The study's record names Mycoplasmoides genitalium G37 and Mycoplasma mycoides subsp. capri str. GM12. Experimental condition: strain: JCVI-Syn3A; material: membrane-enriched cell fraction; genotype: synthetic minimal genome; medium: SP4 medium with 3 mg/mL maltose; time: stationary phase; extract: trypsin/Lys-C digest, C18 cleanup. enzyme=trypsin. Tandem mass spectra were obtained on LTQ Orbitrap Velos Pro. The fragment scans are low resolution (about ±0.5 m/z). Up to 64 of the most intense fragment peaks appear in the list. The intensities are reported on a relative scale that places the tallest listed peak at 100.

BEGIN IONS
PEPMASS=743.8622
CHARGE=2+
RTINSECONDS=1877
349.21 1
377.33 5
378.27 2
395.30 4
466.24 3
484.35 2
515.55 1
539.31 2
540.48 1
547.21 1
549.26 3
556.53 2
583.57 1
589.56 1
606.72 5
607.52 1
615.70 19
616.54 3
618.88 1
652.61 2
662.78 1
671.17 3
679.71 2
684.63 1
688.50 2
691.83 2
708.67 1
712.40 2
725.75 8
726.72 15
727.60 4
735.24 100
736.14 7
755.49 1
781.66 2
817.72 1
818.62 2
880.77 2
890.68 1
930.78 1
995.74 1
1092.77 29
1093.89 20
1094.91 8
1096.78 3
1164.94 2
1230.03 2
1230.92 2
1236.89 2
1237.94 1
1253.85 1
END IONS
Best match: EQHPDVEIYAASK, probability 99%
Precursor error: -0.1 ppm; Intensity explained: 63%; Protein match: Uracil phosphoribosyltransferase (upp, Q6MS86); Precursor neutral mass: 1485.710 Da; Termini: one end was not made by the enzyme; Order not fixed by the main ion series: P4-D5, V6-K13
Fragment ions: b3-H2O = 377.33 | b3 = 395.30 | y11++ = 615.70 | y12++ = 679.71 | b6-H2O = 688.50 | precursor-H2O++ = 735.24 | y8 = 880.77 | y10 = 1092.77 | y10 isotope = 1093.89